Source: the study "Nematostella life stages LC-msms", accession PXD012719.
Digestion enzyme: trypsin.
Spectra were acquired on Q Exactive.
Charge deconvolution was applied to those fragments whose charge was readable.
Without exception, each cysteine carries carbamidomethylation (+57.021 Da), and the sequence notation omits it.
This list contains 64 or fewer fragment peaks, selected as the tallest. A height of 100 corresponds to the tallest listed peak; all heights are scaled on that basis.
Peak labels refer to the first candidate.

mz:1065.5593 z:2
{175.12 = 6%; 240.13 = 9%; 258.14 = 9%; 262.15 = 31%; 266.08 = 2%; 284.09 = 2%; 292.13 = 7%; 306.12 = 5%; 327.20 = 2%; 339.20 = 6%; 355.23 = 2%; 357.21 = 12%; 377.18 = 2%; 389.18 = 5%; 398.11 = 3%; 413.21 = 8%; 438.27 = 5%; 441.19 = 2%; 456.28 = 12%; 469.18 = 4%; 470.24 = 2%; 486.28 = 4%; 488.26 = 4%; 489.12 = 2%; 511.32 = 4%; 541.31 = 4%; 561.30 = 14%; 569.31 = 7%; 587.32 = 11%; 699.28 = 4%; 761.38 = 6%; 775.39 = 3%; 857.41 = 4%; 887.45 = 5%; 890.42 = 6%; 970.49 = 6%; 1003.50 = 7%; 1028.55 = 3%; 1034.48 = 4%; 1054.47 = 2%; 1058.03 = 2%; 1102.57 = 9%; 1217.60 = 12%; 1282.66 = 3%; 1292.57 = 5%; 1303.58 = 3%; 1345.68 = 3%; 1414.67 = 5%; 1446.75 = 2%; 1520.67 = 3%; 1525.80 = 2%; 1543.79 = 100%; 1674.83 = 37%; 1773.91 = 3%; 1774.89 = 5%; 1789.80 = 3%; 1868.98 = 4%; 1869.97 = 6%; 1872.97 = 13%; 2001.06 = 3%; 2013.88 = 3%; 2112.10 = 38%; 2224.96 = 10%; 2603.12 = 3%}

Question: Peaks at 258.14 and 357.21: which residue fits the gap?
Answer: The gap comes to 99.07. The residue that fits is valine (V), residue mass 99.07.

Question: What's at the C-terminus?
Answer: R (arginine).

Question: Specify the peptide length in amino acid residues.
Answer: A total of 19 residues.

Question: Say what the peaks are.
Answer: y1 = 175.12, y2 = 262.15, y3 = 377.18, y5 = 561.30, y7 = 761.38, y8 = 890.42, y9 = 1003.50, y10 = 1102.57, y11 = 1217.60, y12 = 1345.68, y13 = 1446.75, y14 = 1543.79, y15 = 1674.83, y16 = 1773.91, y16^2+ = 887.45, y17 = 1872.97, y18 = 2001.06, b2 = 258.14, b3 = 357.21, b4 = 456.28, b5 = 587.32, b9 = 1028.55, b17 = 1868.98, y14-H2O = 1525.80, b2-H2O = 240.13, b3-H2O = 339.20, b4-H2O = 438.27, b5-H2O = 569.31, internal PTK = 327.20

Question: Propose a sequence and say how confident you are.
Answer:
1. EKVVMPTKDVIEAEAIDSR - 99%

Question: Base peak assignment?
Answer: Ion: y14. m/z: 1543.79. Corresponds to the last 14 residues (PTKDVIEAEAIDSR), charge 1+.

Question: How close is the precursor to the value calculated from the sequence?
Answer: Error in ppm: +0.1 (calculated m/z 1065.5592).

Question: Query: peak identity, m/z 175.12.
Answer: m/z 175.12 is due to y1, that is, the last residue (R), charge 1+.